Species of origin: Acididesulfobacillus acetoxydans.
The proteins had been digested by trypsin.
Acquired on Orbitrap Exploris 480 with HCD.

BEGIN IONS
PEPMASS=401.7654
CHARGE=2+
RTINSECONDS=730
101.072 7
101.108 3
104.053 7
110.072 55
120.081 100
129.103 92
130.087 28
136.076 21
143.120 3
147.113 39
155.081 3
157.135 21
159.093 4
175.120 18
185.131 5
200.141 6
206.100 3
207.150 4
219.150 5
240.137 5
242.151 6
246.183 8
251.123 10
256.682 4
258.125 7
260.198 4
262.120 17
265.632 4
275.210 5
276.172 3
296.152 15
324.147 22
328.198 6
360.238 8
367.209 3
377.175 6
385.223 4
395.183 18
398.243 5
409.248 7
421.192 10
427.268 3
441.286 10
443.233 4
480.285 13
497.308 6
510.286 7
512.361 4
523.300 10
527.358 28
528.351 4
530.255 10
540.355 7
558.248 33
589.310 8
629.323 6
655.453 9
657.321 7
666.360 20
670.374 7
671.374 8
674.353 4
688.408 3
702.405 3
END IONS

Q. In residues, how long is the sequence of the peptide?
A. 7 residues long.

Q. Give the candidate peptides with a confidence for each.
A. FKGPILK (confidence 85%)

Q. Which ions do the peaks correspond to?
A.
147.113: y(1)
260.198: y(2)
527.358: y(5)
655.453: y(6)
276.172: b(2)
129.103: y(1)-H2O
130.087: y(1)-NH3
101.108: immonium K
120.081: immonium F

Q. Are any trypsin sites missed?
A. 1, after K2.

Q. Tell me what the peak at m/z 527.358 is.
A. Ion: y(5). m/z: 527.358. Corresponds to the last 5 residues (GPILK), charge 1+.

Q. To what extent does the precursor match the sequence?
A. The computed m/z is 401.7629; the error is therefore +6.2 ppm.